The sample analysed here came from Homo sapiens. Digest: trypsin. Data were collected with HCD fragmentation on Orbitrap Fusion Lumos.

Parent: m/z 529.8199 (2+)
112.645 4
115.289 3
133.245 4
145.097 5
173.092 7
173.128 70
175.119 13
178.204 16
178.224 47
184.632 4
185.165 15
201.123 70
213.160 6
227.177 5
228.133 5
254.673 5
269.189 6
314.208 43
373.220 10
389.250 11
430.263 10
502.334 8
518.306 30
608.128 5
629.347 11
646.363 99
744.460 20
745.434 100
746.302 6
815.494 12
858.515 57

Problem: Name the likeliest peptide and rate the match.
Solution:
#1 SLLVQTK(+114.04)R | confident

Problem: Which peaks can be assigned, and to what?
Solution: a2 (173.128) | y1 (175.119) | internal-LV-CO (185.165) | b2 (201.123) | internal-LV (213.160) | internal-LL (227.177) | internal-VQ (228.133) | b3 (314.208) | y5^2+ (373.220) | y3 (518.306) | y4 (646.363) | y5 (745.434) | y6 (858.515)

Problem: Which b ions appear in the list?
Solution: b2 and b3.

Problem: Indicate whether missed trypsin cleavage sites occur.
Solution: None present.

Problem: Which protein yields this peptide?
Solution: Large ribosomal subunit protein uL3 (RPL3, P39023), residues 350 to 357.